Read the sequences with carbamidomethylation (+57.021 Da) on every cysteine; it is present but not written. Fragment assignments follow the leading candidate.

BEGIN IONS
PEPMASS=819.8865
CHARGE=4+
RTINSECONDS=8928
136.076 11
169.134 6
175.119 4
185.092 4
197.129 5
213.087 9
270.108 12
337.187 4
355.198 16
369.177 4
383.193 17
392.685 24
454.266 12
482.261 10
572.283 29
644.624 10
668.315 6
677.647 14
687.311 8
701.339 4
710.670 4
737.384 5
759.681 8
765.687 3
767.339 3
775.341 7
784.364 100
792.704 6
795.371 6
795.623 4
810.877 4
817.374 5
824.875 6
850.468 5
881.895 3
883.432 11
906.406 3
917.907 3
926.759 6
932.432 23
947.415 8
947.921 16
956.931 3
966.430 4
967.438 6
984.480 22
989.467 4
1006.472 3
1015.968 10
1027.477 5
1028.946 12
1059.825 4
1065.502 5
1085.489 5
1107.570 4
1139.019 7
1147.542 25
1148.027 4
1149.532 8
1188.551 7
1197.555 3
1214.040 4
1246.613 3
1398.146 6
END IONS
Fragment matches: y1+ (175.119) | y4+ (572.283) | y5+ (687.311) | y6+ (784.364) | y6++ (392.685) | y7+ (883.432) | y8+ (984.480) | y9+ (1147.542) | y10+ (1246.613) | y14++ (881.895) | y15++ (947.415) | y16++ (1028.946) | y17++ (1085.489) | y19++ (1214.040) | y23++ (1398.146) | y23+++ (932.432) | y26+++ (1027.477) | y27+++ (1059.825) | b2+ (197.129) | b4+ (369.177) | b5+ (482.261) | b8+ (737.384) | b9+ (850.468) | b11+ (1107.570) | b18++ (1015.968) | b19++ (1065.502) | b21++ (1197.555) | y6-NH3+ (767.339) | b21-H2O++ (1188.551) | a2+ (169.134) | a5+ (454.266) | internal-PS (185.092) | internal-PD (213.087) | internal-PDG (270.108) | internal-GLPS (355.198) | internal-PDGL (383.193) | immonium Y (136.076) | y15++ isotope (947.921)
Top candidate: VPDGLPSALEQLYMEHNNVYTVPDSYFR plus a sodium ion in place of a proton (+21.982 Da), site not determined
Match confidence: fairly confident, 90%
Neutral mass: 3275.517 Da

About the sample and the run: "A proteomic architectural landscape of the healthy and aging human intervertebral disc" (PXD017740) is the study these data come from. Sample organism: Homo sapiens. Experimental condition: material: intervertebral disc; extract: 4M guanidine hydrochloride extract, tryptic peptides; fraction: high pH reversed-phase fraction 2. The proteins had been digested by trypsin. The spectra come from Orbitrap Fusion Lumos, and fragmentation was by HCD.